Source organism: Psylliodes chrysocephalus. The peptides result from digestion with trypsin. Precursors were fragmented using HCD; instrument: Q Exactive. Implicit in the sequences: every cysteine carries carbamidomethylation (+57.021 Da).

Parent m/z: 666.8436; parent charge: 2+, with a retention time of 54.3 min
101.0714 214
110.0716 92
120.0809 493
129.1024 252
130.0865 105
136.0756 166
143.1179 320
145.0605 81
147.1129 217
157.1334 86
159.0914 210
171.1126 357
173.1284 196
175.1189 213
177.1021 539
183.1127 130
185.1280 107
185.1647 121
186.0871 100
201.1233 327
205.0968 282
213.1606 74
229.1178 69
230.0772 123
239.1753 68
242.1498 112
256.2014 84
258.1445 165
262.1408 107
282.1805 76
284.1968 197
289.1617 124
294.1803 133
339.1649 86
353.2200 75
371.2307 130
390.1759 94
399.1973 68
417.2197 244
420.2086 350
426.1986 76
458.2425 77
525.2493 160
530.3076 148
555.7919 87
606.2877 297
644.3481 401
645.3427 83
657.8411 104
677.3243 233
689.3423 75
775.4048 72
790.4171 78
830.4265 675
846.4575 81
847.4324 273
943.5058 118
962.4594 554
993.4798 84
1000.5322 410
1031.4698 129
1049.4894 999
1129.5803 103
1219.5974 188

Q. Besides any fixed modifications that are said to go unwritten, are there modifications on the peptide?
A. Yes; deamidation on N5.

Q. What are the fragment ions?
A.
129.10  y1-H2O+
130.09  y1-NH3+
143.12  a2+
147.11  y1+
157.13  internal LA-CO
159.09  immonium W
171.11  b2+
173.13  internal IS-CO
183.11  internal IS-H2O
185.13  internal LA
201.12  internal IS
242.15  internal GLA
256.20  a3+
258.14  internal GIS
262.14  y2+
284.20  b3+
339.16  y6++
353.22  b4-H2O+
371.23  b4+
420.21  y4+
458.24  internal LAWS
525.25  y10++
606.29  y5+
657.84  p-H2O++
677.32  y6+
790.42  y7+
847.43  y8+
962.46  y9+
1031.47  y10-H2O+
1049.49  y10+
1219.60  y12+

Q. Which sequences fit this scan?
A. LGISN[+0.9840]GLAWSADK (99%)

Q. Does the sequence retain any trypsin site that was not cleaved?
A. None.

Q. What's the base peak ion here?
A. Identity of m/z 1049.4894: y10+ - the last 10 residues (SNGLAWSADK), charge 1+.

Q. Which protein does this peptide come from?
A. Regucalcin (PSYICH_LOCUS5830, A0A9P0G9P1), residues 184 to 196.